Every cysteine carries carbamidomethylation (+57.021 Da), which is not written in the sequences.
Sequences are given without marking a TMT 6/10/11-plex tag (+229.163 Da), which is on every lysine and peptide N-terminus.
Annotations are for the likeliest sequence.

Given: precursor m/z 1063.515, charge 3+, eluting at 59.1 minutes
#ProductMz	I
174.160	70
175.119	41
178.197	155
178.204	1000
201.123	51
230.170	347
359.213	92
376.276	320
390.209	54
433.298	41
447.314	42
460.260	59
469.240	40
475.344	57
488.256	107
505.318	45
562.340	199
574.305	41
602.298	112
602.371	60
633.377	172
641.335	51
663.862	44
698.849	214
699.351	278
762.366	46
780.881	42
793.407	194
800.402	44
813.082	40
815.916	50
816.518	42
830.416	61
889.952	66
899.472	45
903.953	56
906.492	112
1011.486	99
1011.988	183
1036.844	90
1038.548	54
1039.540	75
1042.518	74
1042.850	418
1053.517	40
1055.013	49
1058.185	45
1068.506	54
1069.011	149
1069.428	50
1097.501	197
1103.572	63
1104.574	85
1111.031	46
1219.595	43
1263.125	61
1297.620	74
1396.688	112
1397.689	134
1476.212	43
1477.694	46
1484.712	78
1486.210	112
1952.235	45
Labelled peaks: intact tag at 230.17; b1 at 359.21; y1 at 376.28; a2 at 460.26; b2 at 488.26; y2 at 505.32; y3 at 562.34; a3 at 574.31; b3 at 602.30; y4 at 633.38; b9++ at 641.34; b10++ at 698.85; b4 at 699.35; y5 at 793.41; b5 at 800.40; b6 at 899.47; y6 at 906.49; b15++ at 1011.49; b15++ isotope at 1011.99; b7-NH3 at 1038.55; y7 at 1053.52; b16++ at 1068.51; y8-CH4SO at 1103.57; y8-CH4SO isotope at 1104.57; b10 at 1396.69; b10 isotope at 1397.69
Call: EENPTVRPEDYVFTDNM(ox)ICAGEK, 0.99
Calculated monoisotopic mass: 3187.5208 Da | Bonds covered: 16 of 22 | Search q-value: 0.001 | From protein: Complement C1s-1 subcomponent (C1s1, Q8CG14) | Measured neutral mass: 3187.523 Da | Order not shown by the fragments: R7-E9, Y11-D15

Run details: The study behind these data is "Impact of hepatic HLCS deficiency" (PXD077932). Organism: Mus musculus. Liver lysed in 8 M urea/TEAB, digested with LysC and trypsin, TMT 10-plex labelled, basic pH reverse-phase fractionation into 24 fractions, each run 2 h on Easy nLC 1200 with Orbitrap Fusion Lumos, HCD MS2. Sample conditions: run type: fraction series; material: liver; genotype: Hlcs floxed; time: 24 h fasted; tmt mix: eGFP-injected control and iCre-injected Hlcs liver knockout; fraction: 19. Enzyme used for proteolysis: trypsin. The instrument was Orbitrap Fusion Lumos, and the fragmentation method was HCD.